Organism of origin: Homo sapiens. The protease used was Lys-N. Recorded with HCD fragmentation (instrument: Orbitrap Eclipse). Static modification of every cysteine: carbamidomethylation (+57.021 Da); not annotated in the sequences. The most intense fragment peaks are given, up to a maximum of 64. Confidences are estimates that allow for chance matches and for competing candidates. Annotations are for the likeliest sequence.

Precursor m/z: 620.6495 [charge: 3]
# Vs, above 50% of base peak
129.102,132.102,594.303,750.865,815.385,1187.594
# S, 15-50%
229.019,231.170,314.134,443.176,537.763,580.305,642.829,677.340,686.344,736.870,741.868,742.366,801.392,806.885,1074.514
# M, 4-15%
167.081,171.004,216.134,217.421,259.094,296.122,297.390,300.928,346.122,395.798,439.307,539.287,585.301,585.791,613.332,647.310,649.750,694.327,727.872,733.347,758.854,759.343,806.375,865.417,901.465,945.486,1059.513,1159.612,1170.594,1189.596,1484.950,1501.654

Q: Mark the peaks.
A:
132.102  y1
231.170  y2
216.134  b2
1074.514  b10
537.763  b10^2+
1187.594  b11
594.303  b11^2+
642.829  b12^2+
686.344  b13^2+
750.865  b14^2+
815.385  b15^2+
585.301  b6-H2O
585.791  b11-NH3^2+
677.340  b13-H2O^2+
741.868  b14-H2O^2+
806.375  b15-H2O^2+
259.094  internal EE
296.122  internal PSE-H2O
314.134  internal PSE
346.122  internal SEE
443.176  internal PSEE
742.366  b14-H2O^2+ isotope

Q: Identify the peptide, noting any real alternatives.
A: KSTSAQRDAELPSEEVL - high, 99%

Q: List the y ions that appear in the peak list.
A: y1 and y2.

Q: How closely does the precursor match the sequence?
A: The mass error is -0.3 ppm, as the calculated m/z is 620.6497.

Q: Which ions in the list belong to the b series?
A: b2, b10, b11, b12, b13, b14 and b15.